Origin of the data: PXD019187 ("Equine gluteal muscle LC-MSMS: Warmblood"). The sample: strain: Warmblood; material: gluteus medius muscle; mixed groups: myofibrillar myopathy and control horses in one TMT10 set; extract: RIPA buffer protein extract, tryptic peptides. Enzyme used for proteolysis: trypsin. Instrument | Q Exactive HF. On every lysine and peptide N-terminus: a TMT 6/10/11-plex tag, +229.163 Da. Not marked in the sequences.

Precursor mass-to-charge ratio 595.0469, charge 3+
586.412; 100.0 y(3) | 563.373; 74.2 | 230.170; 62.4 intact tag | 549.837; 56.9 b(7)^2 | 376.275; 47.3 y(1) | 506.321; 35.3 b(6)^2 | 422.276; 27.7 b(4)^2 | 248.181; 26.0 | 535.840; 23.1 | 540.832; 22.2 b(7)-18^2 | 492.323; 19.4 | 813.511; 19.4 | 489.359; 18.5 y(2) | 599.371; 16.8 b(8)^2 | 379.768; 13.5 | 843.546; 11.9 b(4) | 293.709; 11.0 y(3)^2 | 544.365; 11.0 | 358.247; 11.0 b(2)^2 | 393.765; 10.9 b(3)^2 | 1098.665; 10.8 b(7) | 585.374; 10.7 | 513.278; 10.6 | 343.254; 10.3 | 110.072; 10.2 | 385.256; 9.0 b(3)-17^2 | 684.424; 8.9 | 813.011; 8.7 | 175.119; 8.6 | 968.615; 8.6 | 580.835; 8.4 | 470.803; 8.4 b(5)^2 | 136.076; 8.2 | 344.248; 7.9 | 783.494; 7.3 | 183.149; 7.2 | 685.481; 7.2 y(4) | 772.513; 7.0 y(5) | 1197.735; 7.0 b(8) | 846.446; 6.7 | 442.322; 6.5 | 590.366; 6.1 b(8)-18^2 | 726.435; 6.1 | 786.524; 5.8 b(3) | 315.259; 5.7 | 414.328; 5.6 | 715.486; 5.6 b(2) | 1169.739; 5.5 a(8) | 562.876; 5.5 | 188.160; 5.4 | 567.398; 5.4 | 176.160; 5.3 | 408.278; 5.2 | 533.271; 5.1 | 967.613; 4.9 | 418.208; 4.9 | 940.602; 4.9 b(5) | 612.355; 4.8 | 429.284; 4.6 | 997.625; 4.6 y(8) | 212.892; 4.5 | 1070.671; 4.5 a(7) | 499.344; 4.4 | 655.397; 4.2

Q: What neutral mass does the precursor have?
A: Computed: 1782.119 Da. Method: (m/z − 1.00728) × 3.

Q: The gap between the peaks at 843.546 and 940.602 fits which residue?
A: The two peaks differ by 97.056; this matches proline (P), residue mass 97.053.

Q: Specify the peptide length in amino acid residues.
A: 11 residues in total.

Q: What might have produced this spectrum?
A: KQAGPASVPLK
Estimated probability: 99%

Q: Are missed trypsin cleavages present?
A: 1 (after K1).